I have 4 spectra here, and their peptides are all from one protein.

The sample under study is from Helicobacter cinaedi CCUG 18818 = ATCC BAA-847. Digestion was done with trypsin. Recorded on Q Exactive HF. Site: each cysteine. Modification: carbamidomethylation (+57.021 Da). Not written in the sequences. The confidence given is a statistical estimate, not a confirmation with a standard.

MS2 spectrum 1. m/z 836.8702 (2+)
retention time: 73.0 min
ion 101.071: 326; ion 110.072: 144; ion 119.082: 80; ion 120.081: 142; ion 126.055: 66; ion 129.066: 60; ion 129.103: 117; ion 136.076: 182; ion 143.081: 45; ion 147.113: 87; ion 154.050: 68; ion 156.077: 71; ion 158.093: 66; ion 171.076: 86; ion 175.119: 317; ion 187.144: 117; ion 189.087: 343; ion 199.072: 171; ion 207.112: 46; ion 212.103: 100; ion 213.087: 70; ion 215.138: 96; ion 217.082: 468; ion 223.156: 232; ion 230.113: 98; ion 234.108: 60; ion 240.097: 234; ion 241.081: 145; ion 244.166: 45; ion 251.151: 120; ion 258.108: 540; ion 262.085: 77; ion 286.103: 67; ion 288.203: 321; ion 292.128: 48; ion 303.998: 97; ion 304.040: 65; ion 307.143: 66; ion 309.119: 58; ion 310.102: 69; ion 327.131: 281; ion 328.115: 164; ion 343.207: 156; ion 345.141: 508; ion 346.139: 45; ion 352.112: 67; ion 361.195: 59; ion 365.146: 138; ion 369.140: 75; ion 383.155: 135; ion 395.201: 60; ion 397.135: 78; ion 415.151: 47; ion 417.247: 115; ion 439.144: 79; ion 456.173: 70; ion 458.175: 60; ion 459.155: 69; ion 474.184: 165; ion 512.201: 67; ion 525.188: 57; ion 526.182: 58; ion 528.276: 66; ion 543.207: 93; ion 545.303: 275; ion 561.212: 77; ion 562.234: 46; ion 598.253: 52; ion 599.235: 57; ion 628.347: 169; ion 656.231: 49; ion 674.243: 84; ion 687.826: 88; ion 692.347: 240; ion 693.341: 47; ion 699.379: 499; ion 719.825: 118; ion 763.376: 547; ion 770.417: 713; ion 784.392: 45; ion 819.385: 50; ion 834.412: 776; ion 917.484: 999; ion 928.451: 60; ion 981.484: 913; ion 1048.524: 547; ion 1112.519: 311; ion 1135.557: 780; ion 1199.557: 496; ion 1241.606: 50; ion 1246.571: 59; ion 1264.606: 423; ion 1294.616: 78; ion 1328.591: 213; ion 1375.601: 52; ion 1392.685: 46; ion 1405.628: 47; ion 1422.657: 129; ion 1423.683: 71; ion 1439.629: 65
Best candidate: SEQESMFAAM[Oxidation]QEIR
Reliability: confident, 99%
Assigned peaks:
175.119  y1
288.203  y2
417.247  y3
545.303  y4
692.347  y5
763.376  y6
834.412  y7
981.484  y8
1112.519  y9
1199.557  y10
1328.591  y11
217.082  b2
345.141  b3
474.184  b4
561.212  b5
158.093  y1-NH3
528.276  y4-NH3
699.379  y6-CH4SO
770.417  y7-CH4SO
917.484  y8-CH4SO
1048.524  y9-CH4SO
1135.557  y10-CH4SO
1264.606  y11-CH4SO
1439.629  y12-NH3
719.825  y12-H2O++
199.072  b2-H2O
327.131  b3-H2O
328.115  b3-NH3
456.173  b4-H2O
543.207  b5-H2O
674.243  b6-H2O
189.087  a2
143.081  internal AA
230.113  internal EQ-CO
240.097  internal EQ-H2O
258.108  internal EQ
101.071  imm. Q
120.081  imm. F

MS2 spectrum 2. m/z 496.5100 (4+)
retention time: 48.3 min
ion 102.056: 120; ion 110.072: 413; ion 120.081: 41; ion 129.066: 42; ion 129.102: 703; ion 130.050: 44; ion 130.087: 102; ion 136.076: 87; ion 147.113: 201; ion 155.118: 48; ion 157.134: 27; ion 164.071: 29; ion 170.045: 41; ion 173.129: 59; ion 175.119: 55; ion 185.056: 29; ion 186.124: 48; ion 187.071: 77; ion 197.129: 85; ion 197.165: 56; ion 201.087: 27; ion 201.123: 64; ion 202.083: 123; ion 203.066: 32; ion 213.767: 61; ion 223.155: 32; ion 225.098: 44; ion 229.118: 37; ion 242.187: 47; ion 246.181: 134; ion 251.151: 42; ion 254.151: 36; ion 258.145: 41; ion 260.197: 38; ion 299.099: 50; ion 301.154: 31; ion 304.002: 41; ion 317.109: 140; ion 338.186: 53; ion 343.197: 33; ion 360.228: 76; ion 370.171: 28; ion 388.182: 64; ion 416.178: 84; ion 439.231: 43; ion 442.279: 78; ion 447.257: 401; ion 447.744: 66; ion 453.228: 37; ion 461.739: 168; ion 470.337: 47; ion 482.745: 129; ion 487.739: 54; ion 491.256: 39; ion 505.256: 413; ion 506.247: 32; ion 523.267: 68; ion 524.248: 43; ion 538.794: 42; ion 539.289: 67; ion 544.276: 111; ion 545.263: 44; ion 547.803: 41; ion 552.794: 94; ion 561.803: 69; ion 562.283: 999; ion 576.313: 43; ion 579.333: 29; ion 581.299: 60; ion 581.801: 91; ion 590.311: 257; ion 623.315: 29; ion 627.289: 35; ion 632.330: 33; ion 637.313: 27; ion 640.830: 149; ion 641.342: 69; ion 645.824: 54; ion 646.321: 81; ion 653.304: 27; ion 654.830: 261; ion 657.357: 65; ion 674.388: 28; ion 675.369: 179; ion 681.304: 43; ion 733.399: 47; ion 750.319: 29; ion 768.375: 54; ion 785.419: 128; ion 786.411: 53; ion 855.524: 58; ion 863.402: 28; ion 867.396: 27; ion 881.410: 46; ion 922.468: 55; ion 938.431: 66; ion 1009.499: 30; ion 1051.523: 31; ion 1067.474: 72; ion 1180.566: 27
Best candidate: KLAENTQHSLGEIDSNVK
Reliability: confident, 99%
Assigned peaks:
147.113  y1
246.181  y2
360.228  y3
447.257  y4
562.283  y5
675.369  y6
338.186  y6++
242.187  b2
657.357  b6
785.419  b7
922.468  b8
461.739  b8++
1009.499  b9
505.256  b9++
561.803  b10++
590.311  b11++
654.830  b12++
129.102  y1-H2O
130.087  y1-NH3
343.197  y3-NH3
544.276  y5-H2O
545.263  y5-NH3
539.289  b5-NH3
453.228  b8-NH3++
552.794  b10-H2O++
581.299  b11-H2O++
581.801  b11-NH3++
645.824  b12-H2O++
646.321  b12-NH3++
173.129  internal SL-CO
185.056  internal DS-H2O
187.071  internal GE
201.087  internal AE
201.123  internal SL
202.083  internal SN
203.066  internal DS
225.098  internal HS
229.118  internal ID
258.145  internal SLG
299.099  internal DSN-H2O
301.154  internal SNV
317.109  internal DSN
416.178  internal AENT
102.056  imm. E
110.072  imm. H

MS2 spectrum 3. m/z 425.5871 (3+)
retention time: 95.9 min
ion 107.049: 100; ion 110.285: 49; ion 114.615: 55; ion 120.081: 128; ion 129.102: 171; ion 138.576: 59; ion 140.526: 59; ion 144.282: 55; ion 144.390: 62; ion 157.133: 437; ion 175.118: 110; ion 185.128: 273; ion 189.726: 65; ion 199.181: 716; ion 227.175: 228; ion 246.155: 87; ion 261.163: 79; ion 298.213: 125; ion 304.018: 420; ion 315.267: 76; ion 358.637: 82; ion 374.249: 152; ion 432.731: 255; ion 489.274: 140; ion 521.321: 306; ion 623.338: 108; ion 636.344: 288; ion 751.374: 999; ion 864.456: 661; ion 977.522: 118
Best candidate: ILALIDDFKAR
Reliability: confident, 99%
Assigned peaks:
175.118  y1
246.155  y2
374.249  y3
521.321  y4
261.163  y4++
636.344  y5
751.374  y6
864.456  y7
432.731  y7++
489.274  y8++
227.175  b2
298.213  b3
199.181  a2
157.133  internal LA-CO
185.128  internal LA
120.081  imm. F

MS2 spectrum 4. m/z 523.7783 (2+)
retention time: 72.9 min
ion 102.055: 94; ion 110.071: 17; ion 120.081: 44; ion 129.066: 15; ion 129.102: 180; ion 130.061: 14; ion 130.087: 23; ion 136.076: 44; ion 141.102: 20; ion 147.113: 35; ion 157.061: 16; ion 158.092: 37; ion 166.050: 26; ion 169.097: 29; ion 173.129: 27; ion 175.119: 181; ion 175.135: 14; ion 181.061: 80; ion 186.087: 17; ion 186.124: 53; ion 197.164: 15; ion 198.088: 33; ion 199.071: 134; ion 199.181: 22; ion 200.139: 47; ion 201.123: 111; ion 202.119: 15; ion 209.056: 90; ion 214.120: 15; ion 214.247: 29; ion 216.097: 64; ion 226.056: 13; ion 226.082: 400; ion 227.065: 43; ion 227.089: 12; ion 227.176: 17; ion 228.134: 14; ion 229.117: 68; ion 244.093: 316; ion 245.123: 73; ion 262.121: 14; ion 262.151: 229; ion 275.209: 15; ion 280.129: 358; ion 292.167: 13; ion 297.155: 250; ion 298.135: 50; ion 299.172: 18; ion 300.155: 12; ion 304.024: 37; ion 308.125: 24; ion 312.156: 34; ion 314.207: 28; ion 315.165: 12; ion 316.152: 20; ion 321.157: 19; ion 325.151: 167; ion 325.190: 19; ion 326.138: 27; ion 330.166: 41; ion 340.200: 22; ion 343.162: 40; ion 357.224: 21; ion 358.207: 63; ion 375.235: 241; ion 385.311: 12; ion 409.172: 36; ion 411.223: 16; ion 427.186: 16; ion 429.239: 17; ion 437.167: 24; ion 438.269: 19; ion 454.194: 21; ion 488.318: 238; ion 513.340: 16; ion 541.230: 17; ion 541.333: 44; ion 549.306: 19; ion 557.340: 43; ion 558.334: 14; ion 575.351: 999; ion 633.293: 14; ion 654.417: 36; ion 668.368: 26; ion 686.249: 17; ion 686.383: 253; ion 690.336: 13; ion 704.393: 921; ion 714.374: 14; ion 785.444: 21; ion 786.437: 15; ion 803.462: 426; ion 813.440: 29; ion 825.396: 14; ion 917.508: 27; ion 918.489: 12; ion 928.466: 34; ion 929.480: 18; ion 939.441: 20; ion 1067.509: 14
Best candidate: ENVESLLSR
Reliability: confident, 99%
Assigned peaks:
175.119  y1
262.151  y2
375.235  y3
488.318  y4
575.351  y5
704.393  y6
803.462  y7
917.508  y8
244.093  b2
343.162  b3
158.092  y1-NH3
245.123  y2-NH3
357.224  y3-H2O
358.207  y3-NH3
557.340  y5-H2O
686.383  y6-H2O
785.444  y7-H2O
786.437  y7-NH3
226.082  b2-H2O
227.065  b2-NH3
325.151  b3-H2O
326.138  b3-NH3
454.194  b4-H2O
541.230  b5-H2O
102.055  a1
216.097  a2
315.165  a3
173.129  internal SL-CO
186.124  internal NV-CO
199.181  internal LL-CO
201.123  internal SL
214.120  internal NV
227.176  internal LL
229.117  internal VE
312.156  internal ESL-H2O
314.207  internal SLL
316.152  internal VES
330.166  internal ESL

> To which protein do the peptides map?
Methyl-accepting chemotaxis protein (HCBAA847_1288, A0AAI8MNK5).

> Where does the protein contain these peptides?
ILALIDDFKAR (88-98), SEQESMFAAMQEIR (164-177), KLAENTQHSLGEIDSNVK (255-272), ENVESLLSR (290-298).

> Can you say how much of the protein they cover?
Sequence coverage is 14% (52 of 380 residues).